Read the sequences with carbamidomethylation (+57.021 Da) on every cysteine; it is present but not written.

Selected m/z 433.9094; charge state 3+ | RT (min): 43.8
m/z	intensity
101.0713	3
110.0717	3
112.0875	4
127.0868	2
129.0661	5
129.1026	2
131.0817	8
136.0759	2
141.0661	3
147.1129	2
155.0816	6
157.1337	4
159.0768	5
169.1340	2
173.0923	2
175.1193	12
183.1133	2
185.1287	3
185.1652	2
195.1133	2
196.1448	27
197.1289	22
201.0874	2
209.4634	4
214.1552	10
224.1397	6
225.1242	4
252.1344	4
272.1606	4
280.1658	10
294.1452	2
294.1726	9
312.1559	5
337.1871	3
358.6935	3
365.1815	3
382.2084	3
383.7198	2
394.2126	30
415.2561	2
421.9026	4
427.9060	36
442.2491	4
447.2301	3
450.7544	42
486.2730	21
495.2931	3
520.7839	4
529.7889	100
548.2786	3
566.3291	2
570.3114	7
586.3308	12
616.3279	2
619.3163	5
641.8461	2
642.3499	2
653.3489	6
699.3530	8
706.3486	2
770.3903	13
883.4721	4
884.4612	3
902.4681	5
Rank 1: QLSALAEQQRR 0.99
Mods: none
Elemental formula: C53H94N20O18
Mass error: +0.7 ppm
Explained intensity: 72%
Bonds covered: 8 of 10
Measured neutral mass: 1298.706 Da
Order not fixed by the main ion series: Q8-R10
Peak labels: {"101.0713": "a1", "112.0875": "immonium R-NH3", "131.0817": "int. SA-CO", "141.0661": "int. SA-H2O", "157.1337": "int. AL-CO", "159.0768": "int. SA", "173.0923": "int. AE-CO", "175.1193": "y1", "185.1287": "int. AL", "201.0874": "int. AE", "214.1552": "a2", "224.1397": "b2-H2O", "225.1242": "b2-NH3", "272.1606": "int. LSA", "294.1726": "y4 2+", "312.1559": "b3-NH3", "358.6935": "y5 2+", "382.2084": "b4-H2O", "394.2126": "y6 2+", "427.9060": "p-H2O 3+", "442.2491": "y3-NH3", "450.7544": "y7 2+", "486.2730": "y8 2+", "495.2931": "b5-H2O", "520.7839": "y9-H2O 2+", "529.7889": "y9 2+", "566.3291": "b6-H2O", "570.3114": "y4-NH3", "586.3308": "y10 2+", "699.3530": "y5-NH3", "770.3903": "y6-NH3", "883.4721": "y7-NH3"}

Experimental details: Sample species: Homo sapiens. Sample details: material: stimulated saliva; extract: LysC and trypsin digest; method: nano-LC C18 reversed phase, Q Exactive HF, top12 DDA HCD. Which fragmentation method? HCD.